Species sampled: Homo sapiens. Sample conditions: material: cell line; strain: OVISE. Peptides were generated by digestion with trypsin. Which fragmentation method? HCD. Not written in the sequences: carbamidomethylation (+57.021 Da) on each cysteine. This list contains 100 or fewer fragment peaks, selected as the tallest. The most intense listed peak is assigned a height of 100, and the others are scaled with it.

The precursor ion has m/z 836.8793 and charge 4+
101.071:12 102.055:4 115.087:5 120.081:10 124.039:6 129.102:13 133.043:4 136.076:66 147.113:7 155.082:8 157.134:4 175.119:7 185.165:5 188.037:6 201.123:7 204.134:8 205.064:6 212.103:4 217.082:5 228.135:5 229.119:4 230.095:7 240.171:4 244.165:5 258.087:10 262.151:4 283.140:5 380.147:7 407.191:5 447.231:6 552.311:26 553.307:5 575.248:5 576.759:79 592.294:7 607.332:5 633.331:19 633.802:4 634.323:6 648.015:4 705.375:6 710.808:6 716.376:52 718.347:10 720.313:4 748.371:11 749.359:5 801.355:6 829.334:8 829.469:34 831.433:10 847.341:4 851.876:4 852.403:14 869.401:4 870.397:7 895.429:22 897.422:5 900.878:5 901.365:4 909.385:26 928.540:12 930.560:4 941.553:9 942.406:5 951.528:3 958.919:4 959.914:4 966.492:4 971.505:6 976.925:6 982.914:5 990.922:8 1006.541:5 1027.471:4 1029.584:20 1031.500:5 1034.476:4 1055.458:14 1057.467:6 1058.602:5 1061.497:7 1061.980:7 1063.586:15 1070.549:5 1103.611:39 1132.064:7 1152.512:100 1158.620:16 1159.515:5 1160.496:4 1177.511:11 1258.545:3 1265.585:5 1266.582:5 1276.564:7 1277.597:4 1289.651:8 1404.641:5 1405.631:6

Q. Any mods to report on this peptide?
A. Yes. Reportable: oxidation on M2.

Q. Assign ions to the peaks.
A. 175.119 -> y1 +R, 447.231 -> y4 +NSA, 633.331 -> y6 +SV, 895.429 -> y8 +FD, 1055.458 -> y9 +C, 1152.512 -> y10 +P, 576.759 -> y10²⁺, 1265.585 -> y11 +I, 205.064 -> b2 +GM[+15.9949], 575.248 -> b5 +QEL, 801.355 -> b14²⁺, 851.876 -> b15²⁺ +T, 909.385 -> b16²⁺ +D, 990.922 -> b17²⁺ +Y, 710.808 -> b13-H2O²⁺, 900.878 -> b16-NH3²⁺, 380.147 -> int. YTD, 101.071 -> imm. Q, 102.055 -> imm. E, 120.081 -> imm. F, 133.043 -> imm. C(cam), 136.076 -> imm. Y, 1266.582 -> y11 M+1

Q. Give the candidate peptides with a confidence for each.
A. GM[+15.9949]QELGVHPDQETYTDYVIPCFDSVNSAR, 0.99

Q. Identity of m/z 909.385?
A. m/z 909.385: b16²⁺, the first 16 residues (GMQELGVHPDQETYTD), charge 2+.

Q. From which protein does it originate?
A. Leucine-rich PPR motif-containing protein, mitochondrial (LRPPRC, P42704), residues 464 to 492.